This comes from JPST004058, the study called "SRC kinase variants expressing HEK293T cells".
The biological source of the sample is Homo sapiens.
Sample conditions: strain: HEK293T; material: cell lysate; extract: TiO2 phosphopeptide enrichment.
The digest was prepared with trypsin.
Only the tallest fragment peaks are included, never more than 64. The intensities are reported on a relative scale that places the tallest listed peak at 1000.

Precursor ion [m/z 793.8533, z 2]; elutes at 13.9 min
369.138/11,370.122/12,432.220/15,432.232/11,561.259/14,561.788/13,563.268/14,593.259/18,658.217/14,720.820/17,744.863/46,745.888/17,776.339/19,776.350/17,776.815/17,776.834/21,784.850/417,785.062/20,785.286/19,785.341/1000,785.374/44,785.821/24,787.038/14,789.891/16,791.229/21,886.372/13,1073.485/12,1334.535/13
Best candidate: QQEQLRY(+79.97)EQER
Certainty: highly likely, 90%
Other candidates: none
Mods: phosphorylation on Y7; Monoisotopic mass: 1585.6886 Da; Matched intensity: 81%; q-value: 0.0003; Protein match: Scaffold attachment factor B2 (SAFB2, Q14151); Position in protein: 715-725; Species: Homo sapiens; Neutral mass: 1585.692 Da
What each peak is:
369.138/11 (b3-17),370.122/12 (none),432.220/15 (y3),432.232/11 (none),561.259/14 (y4),561.788/13 (none),563.268/14 (none),593.259/18 (none),658.217/14 (none),720.820/17 (y10-18^2+),744.863/46 (precursor-98^2+),745.888/17 (none),776.339/19 (none),776.350/17 (none),776.815/17 (none),776.834/21 (none),784.850/417 (precursor-18^2+),785.062/20 (none),785.286/19 (none),785.341/1000 (precursor-17^2+),785.374/44 (none),785.821/24 (none),787.038/14 (none),789.891/16 (none),791.229/21 (none),886.372/13 (none),1073.485/12 (y7),1334.535/13 (none)